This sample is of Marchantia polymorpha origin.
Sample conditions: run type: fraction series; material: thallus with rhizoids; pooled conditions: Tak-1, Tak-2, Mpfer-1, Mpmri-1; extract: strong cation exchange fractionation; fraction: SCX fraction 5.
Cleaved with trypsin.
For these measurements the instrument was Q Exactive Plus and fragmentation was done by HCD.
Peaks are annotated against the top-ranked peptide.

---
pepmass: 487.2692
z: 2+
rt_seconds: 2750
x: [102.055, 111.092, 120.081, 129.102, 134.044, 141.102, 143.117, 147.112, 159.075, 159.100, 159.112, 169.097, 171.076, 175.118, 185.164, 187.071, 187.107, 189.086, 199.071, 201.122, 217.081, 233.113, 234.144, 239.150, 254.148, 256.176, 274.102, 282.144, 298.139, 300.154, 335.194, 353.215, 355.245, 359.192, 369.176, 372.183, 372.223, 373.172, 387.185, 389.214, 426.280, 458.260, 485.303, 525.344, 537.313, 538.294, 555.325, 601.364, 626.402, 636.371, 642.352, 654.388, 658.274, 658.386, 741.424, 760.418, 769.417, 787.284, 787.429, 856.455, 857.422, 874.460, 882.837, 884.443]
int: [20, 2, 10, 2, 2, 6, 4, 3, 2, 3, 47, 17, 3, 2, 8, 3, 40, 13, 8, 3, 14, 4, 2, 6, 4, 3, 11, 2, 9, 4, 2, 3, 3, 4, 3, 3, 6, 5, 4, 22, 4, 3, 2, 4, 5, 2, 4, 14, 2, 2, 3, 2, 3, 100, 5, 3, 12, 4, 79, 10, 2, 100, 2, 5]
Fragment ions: immonium E 102.055 | y1 134.044 | int EG-CO 159.075 | a2 159.112 | b2-H2O 169.097 | int EG 187.071 | b2 187.107 | int SE-CO 189.086 | int SE-H2O 199.071 | int SE 217.081 | y2 233.113 | int VR 256.176 | int SEG 274.102 | int EGI-H2O 282.144 | b3-H2O 298.139 | int EGI 300.154 | int VRV 355.245 | y3-NH3 372.183 | b4 373.172 | int SEGI 387.185 | y3 389.214 | int GIVR 426.280 | y5 601.364 | y6 658.386 | b7 741.424 | y7-H2O 769.417 | y7 787.429 | y8-H2O 856.455 | y8 874.460
Putative peptide: VSEGIVRVD
Match probability: 0.99
Mods: none
Formula: C41H72N12O15
Intensity explained: 82%
Bonds covered: 7 of 8
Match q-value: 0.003
Precursor neutral mass: 972.524 Da
Peptide ends: one end was not made by the enzyme
Order taken from the database: I5-V6